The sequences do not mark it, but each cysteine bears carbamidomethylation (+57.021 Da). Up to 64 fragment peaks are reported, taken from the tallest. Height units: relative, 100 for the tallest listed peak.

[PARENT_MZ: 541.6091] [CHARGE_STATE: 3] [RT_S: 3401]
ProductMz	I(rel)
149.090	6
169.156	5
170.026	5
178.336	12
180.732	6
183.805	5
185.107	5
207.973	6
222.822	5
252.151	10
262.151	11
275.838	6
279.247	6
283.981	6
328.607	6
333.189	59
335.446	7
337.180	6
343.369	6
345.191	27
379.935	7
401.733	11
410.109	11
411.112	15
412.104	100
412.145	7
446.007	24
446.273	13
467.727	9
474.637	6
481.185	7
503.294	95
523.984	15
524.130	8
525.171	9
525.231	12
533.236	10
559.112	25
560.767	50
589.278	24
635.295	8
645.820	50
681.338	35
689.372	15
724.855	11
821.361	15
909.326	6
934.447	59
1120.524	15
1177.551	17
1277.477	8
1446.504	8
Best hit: FPFGWGELWGIASR
Est. probability: 0.98
Alternative assignments: none close
Mods: none | Error: +0.8 ppm | Matched intensity: 43% | Backbone bonds with an ion: 7 of 13 | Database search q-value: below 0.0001 | Source protein: Glycine--tRNA ligase (glyQS, P67034) | Position in protein: 284-297
Fragment matches: y(5)^2 (252.151), y(2) (262.151), y(3) (333.189), y(6)^2 (345.191), y(7)^2 (401.733), y(4) (446.273), y(5) (503.294), b(5) (635.295), y(12)-17^2 (681.338), y(6) (689.372), b(7) (821.361), b(8) (934.447), b(9) (1120.524), b(10) (1177.551)

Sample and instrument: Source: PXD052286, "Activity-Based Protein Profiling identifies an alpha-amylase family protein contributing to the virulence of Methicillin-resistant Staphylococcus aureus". Organism(s): Staphylococcus aureus. Recorded for this sample: strain: USA300 JE2; material: cells; medium: tryptic soy agar with 100 mM MgCl2; time: 24 h growth; extract: streptavidin enrichment of probe-labelled proteins. Digestion of the proteins employed trypsin. Run on LTQ Orbitrap, fragmented with CID.